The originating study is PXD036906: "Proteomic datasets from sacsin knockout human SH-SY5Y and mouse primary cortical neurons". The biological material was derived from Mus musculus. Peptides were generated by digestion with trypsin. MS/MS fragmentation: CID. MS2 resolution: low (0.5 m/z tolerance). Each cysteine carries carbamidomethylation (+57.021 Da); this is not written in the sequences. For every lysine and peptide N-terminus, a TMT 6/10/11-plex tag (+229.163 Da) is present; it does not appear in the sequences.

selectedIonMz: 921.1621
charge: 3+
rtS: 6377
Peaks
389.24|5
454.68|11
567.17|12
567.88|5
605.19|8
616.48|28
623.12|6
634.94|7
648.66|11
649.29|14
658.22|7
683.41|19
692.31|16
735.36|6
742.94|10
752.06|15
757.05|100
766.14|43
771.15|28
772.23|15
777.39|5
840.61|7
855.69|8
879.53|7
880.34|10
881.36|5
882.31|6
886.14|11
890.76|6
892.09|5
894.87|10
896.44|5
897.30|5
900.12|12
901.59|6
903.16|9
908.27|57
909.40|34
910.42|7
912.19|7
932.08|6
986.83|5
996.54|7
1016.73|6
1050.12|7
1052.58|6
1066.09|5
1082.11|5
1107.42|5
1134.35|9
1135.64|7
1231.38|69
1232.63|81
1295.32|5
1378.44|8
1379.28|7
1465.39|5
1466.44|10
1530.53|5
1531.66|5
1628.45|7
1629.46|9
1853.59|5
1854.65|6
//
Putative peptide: AFPLLHPQYSFPPDFLLCLTR (99%)
Monoisotopic mass: 2760.4665 Da
Share of listed intensity explained: 49%
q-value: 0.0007
Observed mass: 2760.464 Da
Order not fixed by the main ion series: A1-L4, P7-Q8, P13-R21
Fragment assignments: 454.68: b6++; 567.17: b8++; 616.48: y10++; 649.29: b9++; 658.22: b4; 683.41: b10-H2O++; 692.31: b10++; 766.14: b11++; 771.15: b5; 772.23: b5 13C; 880.34: a6; 908.27: b6; 909.40: b6 13C; 986.83: y16-H2O++; 1052.58: y17++; 1134.35: y9; 1231.38: y10; 1378.44: y11; 1379.28: y11 13C; 1465.39: y12; 1530.53: b11; 1531.66: b11 13C; 1628.45: y13; 1853.59: y15; 1854.65: y15 13C